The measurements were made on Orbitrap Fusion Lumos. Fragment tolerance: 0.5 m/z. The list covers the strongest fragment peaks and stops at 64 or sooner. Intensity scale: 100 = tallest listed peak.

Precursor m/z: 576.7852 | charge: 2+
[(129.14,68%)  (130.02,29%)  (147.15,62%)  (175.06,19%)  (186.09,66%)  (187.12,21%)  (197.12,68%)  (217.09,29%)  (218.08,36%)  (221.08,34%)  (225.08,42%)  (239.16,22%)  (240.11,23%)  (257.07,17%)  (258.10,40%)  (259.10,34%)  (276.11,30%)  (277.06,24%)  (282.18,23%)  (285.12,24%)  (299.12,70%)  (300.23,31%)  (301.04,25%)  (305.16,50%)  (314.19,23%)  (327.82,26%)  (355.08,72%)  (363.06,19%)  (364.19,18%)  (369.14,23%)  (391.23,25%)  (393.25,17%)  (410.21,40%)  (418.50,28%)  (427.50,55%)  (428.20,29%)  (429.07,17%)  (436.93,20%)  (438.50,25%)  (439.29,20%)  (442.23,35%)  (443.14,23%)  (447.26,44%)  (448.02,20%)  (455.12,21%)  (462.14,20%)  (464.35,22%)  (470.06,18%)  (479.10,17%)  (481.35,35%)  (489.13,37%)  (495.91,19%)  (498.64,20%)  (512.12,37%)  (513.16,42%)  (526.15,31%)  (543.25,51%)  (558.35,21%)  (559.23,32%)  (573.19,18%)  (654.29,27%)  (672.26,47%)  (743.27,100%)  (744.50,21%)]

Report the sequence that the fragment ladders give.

The precursor has m/z 576.7852 and charge 2+, which gives a neutral mass of 1151.556 Da.

The y series is read from the C-terminus and starts from water plus a proton (19.018):
y1 147.15: +128.13 = K/Q
y2 218.08: +70.93 = A
y3 305.16: +87.08 = S
y4 442.23: +137.07 = H
y5 543.25: +101.02 = T
y6 672.26: +129.01 = E
y7 743.27: +71.01 = A
MH+ exceeds the last y ion by 409.29, corresponding to a gap that this step does not resolve

Start at 1.007 (a proton) and follow the b series from the N-terminus:
b2 225.08: +224.07 = maybe H + S; order not shown
b3 282.18: +57.10 = G
b4 410.21: +128.03 = K/Q
b5 481.35: +71.14 = A

The steps fix [224.07 Da]G(K/Q)AETHSA(K/Q), where a mass stands for residues that they leave open.

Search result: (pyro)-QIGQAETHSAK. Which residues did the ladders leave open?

224.07 = (pyro)-QI (calculated 224.116)
The peptide's calculated mass is 1151.557 Da.

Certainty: very high
Interpreted peaks: 147.15 y1; 197.12 a2; 218.08 y2; 225.08 b2; 282.18 b3; 305.16 y3; 410.21 b4; 442.23 y4; 481.35 b5; 543.25 y5; 654.29 y6-H2O; 672.26 y6; 743.27 y7